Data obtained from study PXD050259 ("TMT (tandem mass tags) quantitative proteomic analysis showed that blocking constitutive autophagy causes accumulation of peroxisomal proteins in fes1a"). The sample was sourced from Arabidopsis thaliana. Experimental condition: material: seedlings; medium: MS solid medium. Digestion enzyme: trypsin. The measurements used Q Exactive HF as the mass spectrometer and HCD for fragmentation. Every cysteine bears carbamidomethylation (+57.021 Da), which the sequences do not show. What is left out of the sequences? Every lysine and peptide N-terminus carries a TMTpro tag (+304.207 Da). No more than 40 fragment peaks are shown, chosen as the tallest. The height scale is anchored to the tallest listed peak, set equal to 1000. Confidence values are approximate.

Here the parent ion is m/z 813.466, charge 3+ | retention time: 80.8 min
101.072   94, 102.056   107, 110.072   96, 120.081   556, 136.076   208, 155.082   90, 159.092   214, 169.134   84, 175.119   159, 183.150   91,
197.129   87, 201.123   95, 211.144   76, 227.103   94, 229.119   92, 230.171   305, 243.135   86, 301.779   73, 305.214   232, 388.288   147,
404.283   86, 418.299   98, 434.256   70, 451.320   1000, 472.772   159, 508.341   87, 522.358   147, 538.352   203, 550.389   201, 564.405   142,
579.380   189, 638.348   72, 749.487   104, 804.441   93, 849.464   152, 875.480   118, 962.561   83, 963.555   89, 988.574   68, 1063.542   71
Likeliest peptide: LADGSTIEADTVVIGIGAK
Estimated confidence: 90%
Bond coverage: 6 of 18 | Precursor neutral mass: 2437.376 Da | Residues the ladder does not order: A2-T6, I7-I14, G15-I16
Peaks accounted for: 102.056 [immonium E], 305.214 [cleaved tag], 418.299 [b1], 451.320 [y1], 522.358 [y2], 579.380 [y3], 749.487 [y5], 849.464 [b6]